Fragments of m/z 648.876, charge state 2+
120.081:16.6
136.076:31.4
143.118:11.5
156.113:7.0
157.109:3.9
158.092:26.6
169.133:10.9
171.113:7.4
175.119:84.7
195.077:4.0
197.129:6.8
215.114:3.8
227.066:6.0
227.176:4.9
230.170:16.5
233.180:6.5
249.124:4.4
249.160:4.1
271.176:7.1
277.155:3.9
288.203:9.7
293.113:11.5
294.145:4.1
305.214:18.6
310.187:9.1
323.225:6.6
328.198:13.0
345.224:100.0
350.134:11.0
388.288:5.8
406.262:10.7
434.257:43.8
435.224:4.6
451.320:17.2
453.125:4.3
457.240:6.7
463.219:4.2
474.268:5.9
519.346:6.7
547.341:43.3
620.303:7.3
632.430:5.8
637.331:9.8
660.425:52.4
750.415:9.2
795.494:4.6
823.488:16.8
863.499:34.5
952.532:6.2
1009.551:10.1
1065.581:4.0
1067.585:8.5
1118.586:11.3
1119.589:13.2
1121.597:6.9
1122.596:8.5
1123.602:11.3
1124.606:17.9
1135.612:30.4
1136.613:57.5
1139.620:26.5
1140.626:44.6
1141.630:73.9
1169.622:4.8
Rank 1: [TMTpro]-ELLYEGLR
Certainty: firm, 99%
Lower-ranked matches: none close
Formula: C53[13C]7H98N12[15N]2O17; Calculated monoisotopic mass: 1295.7410 Da; Intensity explained: 58%; Protein: Sidekick cell adhesion molecule 2 (Sdk2, A0A0G2K999); Residues: 1546-1553; Protein's organism: Rattus norvegicus; Precursor neutral mass: 1295.737 Da; Order taken from the database: none
Marked peaks: [(136.08, "immonium Y"), (143.12, "internal-GL-28"), (157.11, "y1-18"), (158.09, "y1-17"), (171.11, "internal-GL"), (175.12, "y1"), (227.18, "internal-LL"), (249.16, "internal-LY-28"), (271.18, "y2-17"), (277.16, "internal-LY"), (288.20, "y2"), (293.11, "internal-YE"), (305.21, "intact tag"), (328.20, "y3-17"), (345.22, "y3"), (350.13, "internal-YEG"), (406.26, "a1"), (434.26, "b1"), (457.24, "y4-17"), (463.22, "internal-LYEG"), (474.27, "y4"), (519.35, "a2"), (547.34, "b2"), (620.30, "y5-17"), (632.43, "a3"), (637.33, "y5"), (660.43, "b3"), (750.42, "y6"), (795.49, "a4"), (823.49, "b4"), (863.50, "y7"), (952.53, "b5"), (1009.55, "b6")]

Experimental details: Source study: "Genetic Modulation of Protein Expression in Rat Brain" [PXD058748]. Species sampled: Rattus norvegicus. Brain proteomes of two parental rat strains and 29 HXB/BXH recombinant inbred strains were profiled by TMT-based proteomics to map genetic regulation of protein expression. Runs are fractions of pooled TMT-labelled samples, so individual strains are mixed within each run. Experimental condition: material: whole brain. The peptides come from proteins digested with trypsin. The instrument in this experiment was Orbitrap Fusion; ions were fragmented by HCD.